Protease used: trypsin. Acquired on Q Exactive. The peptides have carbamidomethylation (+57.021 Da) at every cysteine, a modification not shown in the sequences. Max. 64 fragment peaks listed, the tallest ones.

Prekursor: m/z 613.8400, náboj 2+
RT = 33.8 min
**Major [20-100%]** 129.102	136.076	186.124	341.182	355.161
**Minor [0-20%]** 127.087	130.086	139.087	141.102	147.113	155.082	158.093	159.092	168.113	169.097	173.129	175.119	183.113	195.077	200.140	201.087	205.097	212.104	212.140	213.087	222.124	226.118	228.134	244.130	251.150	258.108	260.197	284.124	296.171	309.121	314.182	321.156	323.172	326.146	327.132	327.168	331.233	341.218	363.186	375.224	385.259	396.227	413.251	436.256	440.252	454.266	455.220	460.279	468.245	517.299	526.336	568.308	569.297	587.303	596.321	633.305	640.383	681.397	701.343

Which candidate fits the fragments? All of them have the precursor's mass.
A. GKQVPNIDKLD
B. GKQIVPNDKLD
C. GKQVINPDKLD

C
Series b and y, matched ions: 4 for A, 5 for B and 8 for C.

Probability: 99%
Peak assignments:
mz,ion
168.113,b2-H2O
169.097,b2-NH3
186.124,b2
296.171,b3-H2O
314.182,b3
375.224,y3
385.259,a4
396.227,b4-NH3
413.251,b4
526.336,b5
569.297,y5-H2O
587.303,y5
640.383,b6
701.343,y6